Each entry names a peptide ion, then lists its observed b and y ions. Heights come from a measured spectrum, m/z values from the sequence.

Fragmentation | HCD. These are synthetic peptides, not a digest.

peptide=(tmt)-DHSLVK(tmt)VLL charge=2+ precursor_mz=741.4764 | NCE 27
<peaks>
345.20  28% <b1>
482.26  9% <b2>
569.29  4% <b3>
569.85  31% <b6^2>
619.39  73% <b7^2>
675.93  100% <b8^2>
682.37  10% <b4>
701.51  10% <y4>
781.44  10% <b5>
800.58  8% <y5>
913.66  5% <y6>
1000.70  9% <y7>
1137.76  19% <y8>
</peaks>

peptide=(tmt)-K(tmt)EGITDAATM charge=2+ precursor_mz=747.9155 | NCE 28
<peaks>
150.06  3% <y1>
251.11  13% <y2>
322.14  1% <y3>
494.32  6% <b5^2>
551.83  93% <b6^2>
587.35  47% <b7^2>
622.87  100% <b8^2>
673.39  65% <b9^2>
773.49  1% <b3>
886.58  3% <b4>
987.62  2% <b5>
1102.65  3% <b6>
1173.69  3% <b7>
1244.73  4% <b8>
</peaks>

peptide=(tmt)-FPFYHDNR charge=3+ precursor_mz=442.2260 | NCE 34
<peaks>
175.12  21% <y1>
271.13  29% <y4^2>
289.16  55% <y2>
352.66  5% <y5^2>
377.24  100% <b1>
404.19  28% <y3>
426.19  2% <y6^2>
461.24  1% <b5^2>
474.29  9% <b2>
474.72  6% <y7^2>
518.76  3% <b6^2>
541.25  39% <y4>
621.36  43% <b3>
704.31  15% <y5>
784.42  14% <b4>
851.38  4% <y6>
948.43  2% <y7>
</peaks>

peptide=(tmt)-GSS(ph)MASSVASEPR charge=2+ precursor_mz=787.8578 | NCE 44
<peaks>
175.12  59% <y1>
272.17  100% <y2>
287.19  14% <b1>
374.22  8% <b2>
488.25  2% <y4>
559.28  3% <y5>
658.35  2% <y6>
1034.49  4% <y10>
</peaks>

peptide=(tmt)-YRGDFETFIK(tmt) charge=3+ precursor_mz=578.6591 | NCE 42
<peaks>
275.17  9% <b2^2>
303.68  2% <b3^2>
361.20  96% <b4^2>
376.28  100% <y1>
393.23  9% <b1>
434.73  5% <b5^2>
489.36  61% <y2>
499.25  20% <b6^2>
549.33  3% <b2>
549.77  12% <b7^2>
623.31  7% <b8^2>
636.43  23% <y3>
671.37  2% <y9^2>
721.38  11% <b4>
737.48  15% <y4>
866.52  2% <y5>
868.45  2% <b5>
997.49  5% <b6>
1013.59  3% <y6>
1098.54  4% <b7>
1245.61  3% <b8>
</peaks>